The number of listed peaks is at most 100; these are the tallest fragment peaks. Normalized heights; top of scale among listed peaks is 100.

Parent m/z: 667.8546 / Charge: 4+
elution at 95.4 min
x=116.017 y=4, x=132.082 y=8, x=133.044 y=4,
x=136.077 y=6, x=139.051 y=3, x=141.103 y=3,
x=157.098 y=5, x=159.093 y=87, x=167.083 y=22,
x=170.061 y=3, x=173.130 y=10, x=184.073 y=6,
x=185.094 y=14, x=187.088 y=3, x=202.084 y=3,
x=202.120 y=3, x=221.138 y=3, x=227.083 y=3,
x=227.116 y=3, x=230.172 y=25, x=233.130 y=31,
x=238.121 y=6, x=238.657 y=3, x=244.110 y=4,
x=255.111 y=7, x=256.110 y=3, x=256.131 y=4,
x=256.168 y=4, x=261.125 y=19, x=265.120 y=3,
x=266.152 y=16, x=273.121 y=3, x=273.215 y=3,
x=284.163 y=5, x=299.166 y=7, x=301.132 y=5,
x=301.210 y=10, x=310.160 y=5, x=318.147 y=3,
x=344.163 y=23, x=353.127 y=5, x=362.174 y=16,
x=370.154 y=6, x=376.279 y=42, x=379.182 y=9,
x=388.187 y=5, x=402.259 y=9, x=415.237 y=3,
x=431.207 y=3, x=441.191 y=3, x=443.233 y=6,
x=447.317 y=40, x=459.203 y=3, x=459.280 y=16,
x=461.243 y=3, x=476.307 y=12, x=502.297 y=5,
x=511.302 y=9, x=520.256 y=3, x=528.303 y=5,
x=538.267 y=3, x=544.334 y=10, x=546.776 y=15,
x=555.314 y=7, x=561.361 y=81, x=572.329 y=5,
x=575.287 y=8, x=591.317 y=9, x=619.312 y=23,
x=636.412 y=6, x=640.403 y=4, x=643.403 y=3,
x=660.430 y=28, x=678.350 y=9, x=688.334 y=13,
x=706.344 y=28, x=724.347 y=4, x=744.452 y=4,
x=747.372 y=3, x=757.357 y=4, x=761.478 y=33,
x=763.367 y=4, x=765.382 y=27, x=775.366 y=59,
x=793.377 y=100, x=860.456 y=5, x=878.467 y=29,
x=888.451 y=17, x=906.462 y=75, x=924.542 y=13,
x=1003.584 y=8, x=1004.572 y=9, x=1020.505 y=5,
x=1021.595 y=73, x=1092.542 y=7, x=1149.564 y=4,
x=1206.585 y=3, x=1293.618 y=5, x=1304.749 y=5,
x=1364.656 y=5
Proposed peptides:
  (+229.16)-ATGC(+57.02)SSIWGGSAPSVPYTVNAK(+229.16) 0.99
PTMs: a TMT 6/10/11-plex tag on the N-terminus, carbamidomethylation on C4 and a TMT 6/10/11-plex tag on K22
Theoretical neutral mass: 2667.3732 Da
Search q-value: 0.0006
Source protein: Pyruvate:ferredoxin oxidoreductase (Dhaf_0054, B8FY18)
Protein positions: 839-860
Precursor neutral mass: 2667.389 Da
Specificity: one end was not made by the enzyme
Order taken from the database: P13-V15
Marked peaks:
m/z 376.279: y1
m/z 447.317: y2
m/z 561.361: y3
m/z 660.430: y4
m/z 761.478: y5
m/z 924.542: y6
m/z 1021.595: y7
m/z 511.302: y7 2+
m/z 1304.749: y10
m/z 301.210: b1
m/z 402.259: b2
m/z 459.280: b3
m/z 619.312: b4
m/z 706.344: b5
m/z 793.377: b6
m/z 906.462: b7
m/z 1092.542: b8
m/z 1149.564: b9
m/z 1206.585: b10
m/z 1293.618: b11
m/z 1364.656: b12
m/z 544.334: y3-NH3
m/z 643.403: y4-NH3
m/z 744.452: y5-NH3
m/z 1003.584: y7-H2O
m/z 1004.572: y7-NH3
m/z 502.297: y7-H2O 2+
m/z 688.334: b5-H2O
m/z 775.366: b6-H2O
m/z 888.451: b7-H2O
m/z 273.215: a1
m/z 591.317: a4
m/z 678.350: a5
m/z 765.382: a6
m/z 878.467: a7
m/z 157.098: internal PS-CO
m/z 167.083: internal PS-H2O
m/z 184.073: internal GGS-H2O
m/z 185.094: internal PS
m/z 202.084: internal GGS
m/z 233.130: internal PY-CO
m/z 238.121: internal SAP-H2O
m/z 244.110: internal WG
m/z 256.131: internal SAP
m/z 261.125: internal PY
m/z 265.120: internal YT
m/z 266.152: internal PSV-H2O
m/z 273.121: internal GGSA
m/z 284.163: internal PSV
m/z 301.132: internal WGG
m/z 344.163: internal PYT-H2O
m/z 362.174: internal PYT
m/z 461.243: internal VPYT
m/z 575.287: internal PYTVN
m/z 133.044: immonium C(cam)
m/z 136.077: immonium Y
m/z 159.093: immonium W
m/z 230.172: intact tag

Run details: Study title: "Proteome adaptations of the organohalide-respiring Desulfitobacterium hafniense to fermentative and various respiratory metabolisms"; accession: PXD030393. The biological material was derived from Desulfitobacterium hafniense DCB-2. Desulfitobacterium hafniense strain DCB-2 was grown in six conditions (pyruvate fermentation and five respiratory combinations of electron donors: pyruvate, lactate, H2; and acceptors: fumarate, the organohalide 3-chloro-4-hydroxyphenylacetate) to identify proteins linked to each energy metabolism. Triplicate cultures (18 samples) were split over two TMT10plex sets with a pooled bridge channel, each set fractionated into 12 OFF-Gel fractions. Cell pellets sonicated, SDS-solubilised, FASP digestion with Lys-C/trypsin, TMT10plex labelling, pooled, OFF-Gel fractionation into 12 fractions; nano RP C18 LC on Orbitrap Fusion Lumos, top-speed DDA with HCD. Proteins were proteolysed with trypsin. Measured on Orbitrap Fusion Lumos (HCD).